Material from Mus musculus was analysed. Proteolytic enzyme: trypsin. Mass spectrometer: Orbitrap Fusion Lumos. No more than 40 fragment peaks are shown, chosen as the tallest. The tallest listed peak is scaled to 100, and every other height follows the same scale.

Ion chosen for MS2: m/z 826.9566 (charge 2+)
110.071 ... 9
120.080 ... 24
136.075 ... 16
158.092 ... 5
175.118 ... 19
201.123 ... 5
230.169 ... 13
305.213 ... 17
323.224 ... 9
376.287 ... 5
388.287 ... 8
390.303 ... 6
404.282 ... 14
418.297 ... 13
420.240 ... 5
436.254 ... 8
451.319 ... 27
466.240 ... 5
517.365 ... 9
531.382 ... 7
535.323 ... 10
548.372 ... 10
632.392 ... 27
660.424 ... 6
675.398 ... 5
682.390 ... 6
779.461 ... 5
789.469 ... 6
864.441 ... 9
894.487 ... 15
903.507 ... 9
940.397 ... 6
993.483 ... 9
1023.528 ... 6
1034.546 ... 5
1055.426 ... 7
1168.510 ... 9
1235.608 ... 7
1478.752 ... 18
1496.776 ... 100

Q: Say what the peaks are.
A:
y1 +R	175.118
y7	864.441
y8 +E	993.483
y10 +LE	1235.608
b1 +(tmtpro)-L	418.297
b2 +L	531.382
b3 +E	660.424
b4 +E	789.469
b5 +N	903.507
b6 +M	1034.546
y1-NH3	158.092
a1	390.303
cleaved tag	305.213

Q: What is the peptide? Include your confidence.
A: (tmtpro)-LLEENMLSLMR (0.99)

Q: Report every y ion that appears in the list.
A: y1, y7, y8 and y10.

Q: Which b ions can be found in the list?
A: b1, b2, b3, b4, b5 and b6.

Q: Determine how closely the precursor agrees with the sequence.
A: theoretical_mz=826.9554; error=+1.5 ppm.